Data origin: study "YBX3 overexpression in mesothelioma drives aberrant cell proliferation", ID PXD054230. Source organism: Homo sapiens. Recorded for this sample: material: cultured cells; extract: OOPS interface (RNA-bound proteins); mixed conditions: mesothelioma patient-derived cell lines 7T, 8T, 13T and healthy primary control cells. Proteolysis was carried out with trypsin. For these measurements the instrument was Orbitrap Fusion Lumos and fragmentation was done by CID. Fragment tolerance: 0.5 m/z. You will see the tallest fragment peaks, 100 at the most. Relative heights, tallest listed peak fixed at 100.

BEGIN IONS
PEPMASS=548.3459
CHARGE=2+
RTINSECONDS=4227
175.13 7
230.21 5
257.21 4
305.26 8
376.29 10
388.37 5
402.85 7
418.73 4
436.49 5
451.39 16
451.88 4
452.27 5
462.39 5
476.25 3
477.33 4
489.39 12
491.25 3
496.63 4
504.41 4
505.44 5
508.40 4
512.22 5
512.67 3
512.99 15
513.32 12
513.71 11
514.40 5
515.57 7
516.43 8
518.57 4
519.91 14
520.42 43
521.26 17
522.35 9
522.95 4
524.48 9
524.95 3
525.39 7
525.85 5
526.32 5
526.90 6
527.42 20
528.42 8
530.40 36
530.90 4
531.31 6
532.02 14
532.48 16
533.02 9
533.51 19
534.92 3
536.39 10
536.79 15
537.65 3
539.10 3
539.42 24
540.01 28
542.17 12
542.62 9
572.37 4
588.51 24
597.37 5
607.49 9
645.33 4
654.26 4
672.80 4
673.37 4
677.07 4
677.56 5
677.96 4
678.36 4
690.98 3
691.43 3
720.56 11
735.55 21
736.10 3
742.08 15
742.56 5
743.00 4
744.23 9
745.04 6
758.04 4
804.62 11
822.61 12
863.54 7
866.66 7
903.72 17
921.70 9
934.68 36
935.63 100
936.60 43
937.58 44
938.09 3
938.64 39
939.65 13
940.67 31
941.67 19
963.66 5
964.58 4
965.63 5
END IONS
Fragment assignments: y1 +R at 175.13; y4 +FSV at 508.40; y5 +V at 607.49; y6 +L at 720.56; b1 +[TMTpro]-A at 376.29; b2 +L at 489.39; b3 +V at 588.51; b4 +F at 735.55; b5 +S at 822.61; b6 +V at 921.70; y2-NH3 at 257.21; y4-NH3 at 491.25; b5-H2O at 804.62; prec-H2O++ at 539.42
Call: [TMTpro]-ALVFSVR - 90%
Formula: C45[13C]7H87N11[15N]2O12
Bond coverage: 6 of 6
Organism: Homo sapiens